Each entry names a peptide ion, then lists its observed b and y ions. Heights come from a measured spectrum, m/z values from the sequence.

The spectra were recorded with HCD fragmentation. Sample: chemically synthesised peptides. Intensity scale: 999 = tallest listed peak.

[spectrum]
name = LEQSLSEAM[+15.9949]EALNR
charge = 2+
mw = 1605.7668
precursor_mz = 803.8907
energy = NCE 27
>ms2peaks
{175.119, 80} [y1+]
{243.134, 290} [b2+]
{289.162, 220} [y2+]
{371.193, 280} [b3+]
{402.246, 210} [y3+]
{458.225, 200} [b4+]
{473.283, 190} [y4+]
{518.740, 30} [y9++]
{571.309, 110} [b5+]
{575.282, 20} [y10++]
{602.326, 160} [y5+]
{658.341, 40} [b6+]
{682.827, 190} [y12++]
{747.349, 30} [y13++]
{749.361, 200} [y6+]
{787.383, 20} [b7+]
{820.398, 360} [y7+]
{858.420, 20} [b8+]
{949.441, 290} [y8+]
{1005.456, 10} [b9+]
{1036.473, 999} [y9+]
{1134.498, 20} [b10+]
{1149.557, 240} [y10+]
{1205.535, 20} [b11+]
{1236.589, 360} [y11+]
{1364.647, 90} [y12+]

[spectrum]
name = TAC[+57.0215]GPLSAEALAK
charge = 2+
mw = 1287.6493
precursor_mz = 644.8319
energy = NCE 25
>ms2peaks
{147.113, 30} [y1+]
{173.092, 110} [b2+]
{218.150, 50} [y2+]
{331.234, 20} [y3+]
{333.123, 90} [b3+]
{390.144, 60} [b4+]
{402.271, 30} [y4+]
{450.263, 130} [y9++]
{478.774, 20} [y10++]
{531.314, 30} [y5+]
{558.790, 999} [y11++]
{594.308, 60} [y12++]
{600.281, 20} [b6+]
{602.351, 90} [y6+]
{687.313, 10} [b7+]
{689.383, 140} [y7+]
{802.467, 30} [y8+]
{899.520, 330} [y9+]
{956.541, 480} [y10+]
{1071.514, 10} [b11+]
{1116.572, 210} [y11+]

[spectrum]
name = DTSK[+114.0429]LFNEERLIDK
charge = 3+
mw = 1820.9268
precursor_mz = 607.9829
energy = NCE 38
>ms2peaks
{147.113, 909} [y1+]
{217.082, 350} [b2+]
{262.140, 819} [y2+]
{330.172, 190} [b5++]
{387.229, 240} [y6++]
{508.772, 210} [y8++]
{582.306, 899} [y9++]
{638.848, 929} [y10++]
{644.409, 240} [y5+]
{773.452, 509} [y6+]
{803.433, 170} [y12++]
{902.494, 639} [y7+]
{1016.537, 999} [y8+]
{1163.605, 959} [y9+]
{1276.690, 619} [y10+]